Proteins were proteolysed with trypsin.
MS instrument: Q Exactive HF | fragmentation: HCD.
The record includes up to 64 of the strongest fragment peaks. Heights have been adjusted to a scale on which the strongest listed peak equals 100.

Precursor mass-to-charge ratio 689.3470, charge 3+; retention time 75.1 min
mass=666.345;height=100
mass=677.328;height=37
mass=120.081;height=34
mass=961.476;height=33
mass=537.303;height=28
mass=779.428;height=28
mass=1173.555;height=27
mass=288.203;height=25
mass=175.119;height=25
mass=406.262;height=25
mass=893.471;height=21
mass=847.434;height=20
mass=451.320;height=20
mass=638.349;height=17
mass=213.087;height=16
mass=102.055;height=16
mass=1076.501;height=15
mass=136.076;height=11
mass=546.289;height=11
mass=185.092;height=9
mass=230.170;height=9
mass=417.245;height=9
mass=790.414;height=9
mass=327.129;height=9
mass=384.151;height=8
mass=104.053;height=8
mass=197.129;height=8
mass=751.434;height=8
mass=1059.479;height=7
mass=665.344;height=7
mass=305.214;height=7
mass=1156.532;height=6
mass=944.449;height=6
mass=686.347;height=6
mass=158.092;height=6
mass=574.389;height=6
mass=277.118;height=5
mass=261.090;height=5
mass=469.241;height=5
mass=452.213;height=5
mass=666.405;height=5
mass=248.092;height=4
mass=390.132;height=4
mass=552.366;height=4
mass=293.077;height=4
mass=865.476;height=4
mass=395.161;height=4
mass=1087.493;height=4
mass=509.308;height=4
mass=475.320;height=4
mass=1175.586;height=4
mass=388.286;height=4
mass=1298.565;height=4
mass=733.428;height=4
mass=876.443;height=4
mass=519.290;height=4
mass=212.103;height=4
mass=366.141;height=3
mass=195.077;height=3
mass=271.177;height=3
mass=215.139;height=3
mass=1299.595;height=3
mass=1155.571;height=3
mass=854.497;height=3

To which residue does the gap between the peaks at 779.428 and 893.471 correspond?
The gap amounts to 114.043; the matching residue is asparagine (N) at residue mass 114.043.

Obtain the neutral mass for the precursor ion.
It comes to 2065.019 Da, via (m/z − 1.00728) × 3.

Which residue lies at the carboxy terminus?
Arginine [R].

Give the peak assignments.
b3 666.345 | y5 677.328 | y8 961.476 | b2 537.303 | b4 779.428 | y10 1173.555 | y2 288.203 | y1 175.119 | b1 406.262 | b5 893.471 | y7 847.434 | a3 638.349 | PD internal 213.087 | imm E 102.055 | y9 1076.501 | y4 546.289 | PD-CO internal 185.092 | y3 417.245 | y6 790.414 | NPD internal 327.129 | PDNG internal 384.151 | imm M 104.053 | a4 751.434 | y9-NH3 1059.479 | intact tag 305.214 | y10-NH3 1156.532 | y8-NH3 944.449 | y1-NH3 158.092 | ME internal 261.090 | MEE internal 390.132 | a5 865.476 | a2 509.308 | b5-NH3 876.443 | b2-H2O 519.290 | NP internal 212.103 | y2-NH3 271.177

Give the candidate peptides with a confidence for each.
1. (tmtpro)-TMEINPDNGIMEELR (prob. 99%)

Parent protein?
Heat shock protein 90-1 (HSP90-1, P27323), residues 606 to 620 (not unique: other genes encoding it, 3).

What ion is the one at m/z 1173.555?
m/z 1173.555 is y10: the last 10 residues (PDNGIMEELR), charge 1+.